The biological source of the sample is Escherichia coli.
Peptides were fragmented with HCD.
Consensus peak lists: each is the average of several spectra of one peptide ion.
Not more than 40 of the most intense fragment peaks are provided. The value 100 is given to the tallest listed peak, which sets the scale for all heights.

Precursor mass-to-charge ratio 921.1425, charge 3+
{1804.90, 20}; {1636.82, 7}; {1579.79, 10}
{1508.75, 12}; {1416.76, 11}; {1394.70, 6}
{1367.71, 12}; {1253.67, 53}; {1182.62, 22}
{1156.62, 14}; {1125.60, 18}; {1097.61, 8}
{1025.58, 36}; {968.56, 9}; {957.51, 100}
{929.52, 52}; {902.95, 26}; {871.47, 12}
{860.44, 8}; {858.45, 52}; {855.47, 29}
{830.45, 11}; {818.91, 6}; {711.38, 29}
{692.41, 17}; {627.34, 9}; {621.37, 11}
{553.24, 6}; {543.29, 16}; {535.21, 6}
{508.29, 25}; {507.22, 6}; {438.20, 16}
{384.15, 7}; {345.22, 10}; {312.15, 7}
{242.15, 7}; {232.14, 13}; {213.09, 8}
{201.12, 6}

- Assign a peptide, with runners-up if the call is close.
  RGESLPAFVPAGPDNPMGLYAIYIGR
Posterior probability: 99%
Alternative assignments: -

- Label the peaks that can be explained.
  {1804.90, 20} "y17+"; {1636.82, 7} "y15+"; {1579.79, 10} "y14+"
{1508.75, 12} "b15+"; {1416.76, 11} "unknown"; {1394.70, 6} "b14+"
{1367.71, 12} "y12+"; {1253.67, 53} "y11+"; {1182.62, 22} "b12+"
{1156.62, 14} "y10+"; {1125.60, 18} "b11+"; {1097.61, 8} "a11+"
{1025.58, 36} "y9+"; {968.56, 9} "y8+"; {957.51, 100} "b9+"
{929.52, 52} "a9+"; {902.95, 26} "y17++"; {871.47, 12} "unknown"
{860.44, 8} "unknown"; {858.45, 52} "b8+"; {855.47, 29} "y7+"
{830.45, 11} "a8+"; {818.91, 6} "y15++"; {711.38, 29} "b7+"
{692.41, 17} "y6+"; {627.34, 9} "y11++"; {621.37, 11} "y5+"
{553.24, 6} "unknown"; {543.29, 16} "b5+"; {535.21, 6} "unknown"
{508.29, 25} "y4+"; {507.22, 6} "unknown"; {438.20, 16} "int. PAGPD"
{384.15, 7} "int. GPDN"; {345.22, 10} "y3+"; {312.15, 7} "unknown"
{242.15, 7} "unknown"; {232.14, 13} "y2+"; {213.09, 8} "int. PD"
{201.12, 6} "int. SL"

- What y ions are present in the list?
  y2, y3, y4, y5, y6, y7, y8, y9, y10, y11, y12, y14, y15 and y17.

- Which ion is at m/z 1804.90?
  The m/z 1804.90 peak is y17+, meaning the last 17 residues (PAGPDNPMGLYAIYIGR), charge 1+.